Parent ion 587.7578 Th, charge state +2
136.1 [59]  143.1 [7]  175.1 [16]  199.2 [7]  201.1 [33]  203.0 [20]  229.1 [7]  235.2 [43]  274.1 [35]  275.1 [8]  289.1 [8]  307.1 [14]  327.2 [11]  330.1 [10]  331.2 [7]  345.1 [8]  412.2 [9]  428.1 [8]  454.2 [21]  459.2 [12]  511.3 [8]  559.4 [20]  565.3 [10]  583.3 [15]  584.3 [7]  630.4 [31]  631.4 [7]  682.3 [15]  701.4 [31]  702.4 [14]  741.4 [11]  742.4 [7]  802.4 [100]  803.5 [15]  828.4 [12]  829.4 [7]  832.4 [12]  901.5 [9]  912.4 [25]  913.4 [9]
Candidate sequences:
1) YVDDVEFC(cam)K: very high, 99%
Formula: C52H75N11O18S; Theoretical neutral mass: 1173.5012 Da; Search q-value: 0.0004; Protein match: Alpha-1,4 glucan phosphorylase (Tery_3694, Q10YB9); Protein's organism: Trichodesmium erythraeum
Ions assigned:
  235.2 a2
  289.1 y2-H2O
  307.1 y2
  454.2 y3
  565.3 y4-H2O
  583.3 y4
  584.3 y4 isotope
  682.3 y5
  912.4 y7
  913.4 y7 isotope

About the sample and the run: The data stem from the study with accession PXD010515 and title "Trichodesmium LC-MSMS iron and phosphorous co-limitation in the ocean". Organism of origin: Trichodesmium erythraeum IMS101. Experimental condition: strain: IMS101. Cleavage enzyme: trypsin. Spectra were acquired on Orbitrap Fusion. Expect fragment mass errors of up to 0.5 m/z.